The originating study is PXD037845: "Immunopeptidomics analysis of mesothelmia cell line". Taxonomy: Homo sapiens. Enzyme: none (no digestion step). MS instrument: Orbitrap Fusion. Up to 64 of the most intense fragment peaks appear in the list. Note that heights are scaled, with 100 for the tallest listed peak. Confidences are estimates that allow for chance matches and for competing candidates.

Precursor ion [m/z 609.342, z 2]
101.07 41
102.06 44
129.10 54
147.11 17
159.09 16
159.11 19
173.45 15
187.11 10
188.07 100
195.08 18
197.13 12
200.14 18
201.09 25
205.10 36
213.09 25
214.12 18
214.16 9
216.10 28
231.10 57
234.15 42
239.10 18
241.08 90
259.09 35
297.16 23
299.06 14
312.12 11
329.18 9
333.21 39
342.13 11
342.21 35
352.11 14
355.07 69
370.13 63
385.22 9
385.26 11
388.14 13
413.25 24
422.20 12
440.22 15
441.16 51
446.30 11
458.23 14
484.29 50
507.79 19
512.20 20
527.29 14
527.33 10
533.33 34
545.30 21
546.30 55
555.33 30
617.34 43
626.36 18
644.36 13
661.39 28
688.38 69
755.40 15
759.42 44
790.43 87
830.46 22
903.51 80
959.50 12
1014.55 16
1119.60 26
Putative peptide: VSQLEQSIVSK
Estimated probability: 99%
Other possibilities: none
Formula: C52H92N14O19 | Intensity explained: 30% | Source protein: Disabled homolog 2-interacting protein (DAB2IP, Q5VWQ8) | Location: 628-638 | Precursor neutral mass: 1216.669 Da
Fragment ions: 147.11 is y1 +K, 234.15 is y2 +S, 333.21 is y3 +V, 446.30 is y4 +I, 533.33 is y5 +S, 661.39 is y6 +Q, 790.43 is y7 +E, 903.51 is y8 +L, 187.11 is b2 +VS, 129.10 is y1-H2O, 644.36 is y6-NH3, 1014.55 is y9-NH3, 297.16 is b3-H2O, 159.11 is a2, 329.18 is internal SQL, 458.23 is internal SQLE, 101.07 is Imm-Q, 102.06 is Imm-E